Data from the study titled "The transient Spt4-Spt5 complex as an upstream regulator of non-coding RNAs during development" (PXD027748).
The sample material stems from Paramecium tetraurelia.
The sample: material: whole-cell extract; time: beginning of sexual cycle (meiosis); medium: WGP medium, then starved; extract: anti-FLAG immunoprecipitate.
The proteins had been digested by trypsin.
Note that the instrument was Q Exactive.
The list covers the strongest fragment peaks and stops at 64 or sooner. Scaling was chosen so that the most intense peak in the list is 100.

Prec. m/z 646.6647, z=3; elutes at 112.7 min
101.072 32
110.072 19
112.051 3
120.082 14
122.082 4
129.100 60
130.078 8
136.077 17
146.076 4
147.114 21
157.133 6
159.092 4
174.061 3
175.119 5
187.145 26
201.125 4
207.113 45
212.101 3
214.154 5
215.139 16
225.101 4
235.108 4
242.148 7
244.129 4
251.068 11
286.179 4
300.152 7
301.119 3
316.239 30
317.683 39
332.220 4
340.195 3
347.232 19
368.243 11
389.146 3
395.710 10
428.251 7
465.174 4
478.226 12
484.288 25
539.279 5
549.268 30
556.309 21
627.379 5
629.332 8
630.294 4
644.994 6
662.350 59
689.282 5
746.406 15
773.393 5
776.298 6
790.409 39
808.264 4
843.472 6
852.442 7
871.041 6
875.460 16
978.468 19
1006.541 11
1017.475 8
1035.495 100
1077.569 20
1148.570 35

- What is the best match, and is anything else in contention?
  1. SFKDAIQIGCEVYHSLK [high]

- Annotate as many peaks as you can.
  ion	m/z
y1	147.114
y3	347.232
y4	484.288
y6	746.406
y7	875.460
y8	978.468
y9	1035.495
y10	1148.570
y15 2+	852.442
b2	235.108
b4	478.226
b5	549.268
b6	662.350
b7	790.409
b7 2+	395.710
y5-H2O	629.332
y9-H2O	1017.475
b7-NH3	773.393
a2	207.113
internal SL	201.125
internal IQ-CO	214.154
internal IQ	242.148
internal KD	244.129
internal GCEV	389.146
internal KDAI	428.251
immonium Q	101.072
immonium H	110.072
immonium F	120.082
immonium Y	136.077

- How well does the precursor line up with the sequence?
  Against the calculated m/z of 646.6645, the error is +0.3 ppm.

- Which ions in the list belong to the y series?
  y1, y3, y4, y6, y7, y8, y9, y10 and y15.